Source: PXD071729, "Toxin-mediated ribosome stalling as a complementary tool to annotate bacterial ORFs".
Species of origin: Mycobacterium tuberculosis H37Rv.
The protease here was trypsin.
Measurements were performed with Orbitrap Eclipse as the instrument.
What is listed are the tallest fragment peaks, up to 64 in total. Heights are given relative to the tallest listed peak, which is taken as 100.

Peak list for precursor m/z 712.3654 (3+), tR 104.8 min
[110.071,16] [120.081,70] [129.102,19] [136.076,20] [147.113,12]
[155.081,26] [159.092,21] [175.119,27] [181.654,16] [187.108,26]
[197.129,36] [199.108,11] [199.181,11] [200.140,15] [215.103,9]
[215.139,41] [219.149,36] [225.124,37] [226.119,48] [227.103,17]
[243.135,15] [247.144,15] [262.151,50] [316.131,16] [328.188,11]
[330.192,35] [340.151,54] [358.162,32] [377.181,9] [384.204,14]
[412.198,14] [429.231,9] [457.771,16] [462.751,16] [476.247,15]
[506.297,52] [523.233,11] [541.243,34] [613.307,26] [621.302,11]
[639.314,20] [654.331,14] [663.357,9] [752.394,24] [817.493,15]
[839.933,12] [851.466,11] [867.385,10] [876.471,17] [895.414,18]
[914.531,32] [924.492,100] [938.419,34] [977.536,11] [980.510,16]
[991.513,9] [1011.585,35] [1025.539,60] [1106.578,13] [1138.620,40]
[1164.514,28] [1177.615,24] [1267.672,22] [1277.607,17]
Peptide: ELDVPGAWEITPTIHVDSR
Conf.: very high, 99%
Mass error: +2.3 ppm; Share of listed intensity explained: 45%; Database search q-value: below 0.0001; Species: Mycobacterium tuberculosis; Order taken from the database: E1-L2, P5-W8, P12-I14
Ions assigned:
[110.071,16](Imm-H) [120.081,70](?) [129.102,19](?) [136.076,20](?) [147.113,12](?)
[155.081,26](?) [159.092,21](Imm-W) [175.119,27](y1) [181.654,16](?) [187.108,26](?)
[197.129,36](?) [199.108,11](?) [199.181,11](?) [200.140,15](?) [215.103,9](?)
[215.139,41](a2) [219.149,36](?) [225.124,37](b2-H2O) [226.119,48](int(PGA)) [227.103,17](?)
[243.135,15](b2) [247.144,15](?) [262.151,50](y2) [316.131,16](?) [328.188,11](int(LDV))
[330.192,35](?) [340.151,54](b3-H2O) [358.162,32](b3) [377.181,9](y3) [384.204,14](?)
[412.198,14](int(PGAW)) [429.231,9](?) [457.771,16](?) [462.751,16](y8 2+) [476.247,15](y4)
[506.297,52](?) [523.233,11](?) [541.243,34](int(PGAWE)) [613.307,26](y5) [621.302,11](?)
[639.314,20](?) [654.331,14](?) [663.357,9](?) [752.394,24](?) [817.493,15](?)
[839.933,12](y15 2+) [851.466,11](?) [867.385,10](?) [876.471,17](?) [895.414,18](?)
[914.531,32](?) [924.492,100](y8) [938.419,34](?) [977.536,11](?) [980.510,16](?)
[991.513,9](?) [1011.585,35](?) [1025.539,60](y9) [1106.578,13](?) [1138.620,40](y10)
[1164.514,28](?) [1177.615,24](?) [1267.672,22](y11) [1277.607,17](?)